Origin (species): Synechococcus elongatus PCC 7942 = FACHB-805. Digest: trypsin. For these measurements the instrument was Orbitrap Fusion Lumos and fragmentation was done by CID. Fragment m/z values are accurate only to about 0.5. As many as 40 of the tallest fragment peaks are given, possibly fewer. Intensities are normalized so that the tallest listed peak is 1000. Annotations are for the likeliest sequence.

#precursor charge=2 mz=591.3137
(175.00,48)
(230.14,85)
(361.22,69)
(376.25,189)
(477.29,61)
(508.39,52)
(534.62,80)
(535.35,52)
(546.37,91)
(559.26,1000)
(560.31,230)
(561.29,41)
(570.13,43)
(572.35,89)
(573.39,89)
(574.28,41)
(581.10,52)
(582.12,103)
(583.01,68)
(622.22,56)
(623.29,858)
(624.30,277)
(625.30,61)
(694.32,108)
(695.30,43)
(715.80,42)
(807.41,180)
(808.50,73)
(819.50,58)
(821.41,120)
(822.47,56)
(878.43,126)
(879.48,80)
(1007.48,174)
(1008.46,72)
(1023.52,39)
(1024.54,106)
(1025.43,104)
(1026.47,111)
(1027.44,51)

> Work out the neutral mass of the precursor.
In daltons, 1180.613, from (m/z − 1.00728) × 2.

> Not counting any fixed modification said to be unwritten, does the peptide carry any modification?
Yes, this peptide carries a TMT 6/10/11-plex tag on the N-terminus.

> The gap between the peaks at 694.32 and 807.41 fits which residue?
The spacing of 113.09 matches leucine or isoleucine (L/I), whose residue mass is 113.08.

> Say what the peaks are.
175.00 -> y1+ +R, 559.26 -> y5+, 821.41 -> y7+ +FD, 361.22 -> b1+ +(tmt)-M, 508.39 -> b2+ +F, 623.29 -> b3+ +D, 694.32 -> b4+ +A, 807.41 -> b5+ +L, 878.43 -> b6+ +A, 1007.48 -> b7+ +E, 582.12 -> parent-H2O++, 560.31 -> y5+ M+1, 624.30 -> b3+ M+1, 695.30 -> b4+ M+1, 808.50 -> b5+ M+1, 822.47 -> y7+ M+1, 879.48 -> b6+ M+1, 1008.46 -> b7+ M+1

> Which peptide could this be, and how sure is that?
(tmt)-MFDALAER
Assignment confidence: firm
Could also be: none